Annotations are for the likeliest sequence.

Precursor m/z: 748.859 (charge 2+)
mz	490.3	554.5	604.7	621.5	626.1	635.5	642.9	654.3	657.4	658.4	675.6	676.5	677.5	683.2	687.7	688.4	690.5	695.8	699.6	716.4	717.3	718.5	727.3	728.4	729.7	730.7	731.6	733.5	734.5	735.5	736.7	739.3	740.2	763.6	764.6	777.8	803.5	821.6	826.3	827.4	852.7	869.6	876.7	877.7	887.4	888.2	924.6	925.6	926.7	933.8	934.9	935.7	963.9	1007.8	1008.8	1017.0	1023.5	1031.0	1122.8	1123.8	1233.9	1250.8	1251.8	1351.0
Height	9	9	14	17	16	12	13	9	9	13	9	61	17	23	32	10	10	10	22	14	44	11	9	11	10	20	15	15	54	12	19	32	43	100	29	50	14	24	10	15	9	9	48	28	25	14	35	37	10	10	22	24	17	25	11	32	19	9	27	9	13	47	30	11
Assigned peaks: 676.5 = y6, 763.6 = y7 +S, 876.7 = y8 +L, 1007.8 = y9 +M, 1122.8 = y10 +D, 1250.8 = y11 +Q, 626.1 = y11^2+, 699.6 = y12^2+ +M(ox), 621.5 = b5, 734.5 = b6 +L, 821.6 = b7 +S, 1351.0 = b12, 803.5 = b7-H2O, 740.2 = parent-H2O^2+, 677.5 = y6 isotope, 735.5 = b6 isotope, 764.6 = y7 isotope, 877.7 = y8 isotope, 1008.8 = y9 isotope, 1123.8 = y10 isotope
Assignment: VM(ox)QDMLSPDFAVK (very high, 99%)
Molecular formula: C65H105N15O21S2 | Bonds covered: 8 of 12 | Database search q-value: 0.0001 | Measured neutral mass: 1495.703 Da

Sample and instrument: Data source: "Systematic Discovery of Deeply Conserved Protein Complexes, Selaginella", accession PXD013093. Organism of origin: Selaginella moellendorffii. Experimental condition: run type: fraction series; material: green tissue; extract: native protein extract, size exclusion chromatography; fraction: SEC fraction 26. The sample was digested using trypsin. Instrument: Orbitrap Fusion Lumos. Fragment masses are of low resolution, good to about 0.5 m/z.